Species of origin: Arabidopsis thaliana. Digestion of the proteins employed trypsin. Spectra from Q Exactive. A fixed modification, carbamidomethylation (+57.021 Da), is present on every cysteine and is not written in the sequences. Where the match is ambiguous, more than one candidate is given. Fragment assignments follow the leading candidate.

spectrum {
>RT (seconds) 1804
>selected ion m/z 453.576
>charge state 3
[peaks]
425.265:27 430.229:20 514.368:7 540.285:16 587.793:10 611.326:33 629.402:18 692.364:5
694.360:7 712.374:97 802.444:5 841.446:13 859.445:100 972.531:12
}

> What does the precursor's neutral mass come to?
It comes to 1357.706 Da, via (m/z − 1.00728) × 3.

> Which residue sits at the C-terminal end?
R = arginine.

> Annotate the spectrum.
y3 (425.27) | y4 (540.29) | y5 (611.33) | y6 (712.37) | y7 (859.45) | y7^2 (430.23) | y8 (972.53) | y10^2 (587.79) | y6-H2O (694.36) | y7-H2O (841.45)

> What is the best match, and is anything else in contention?
- ALDSLFTADHIR (prob. 99%)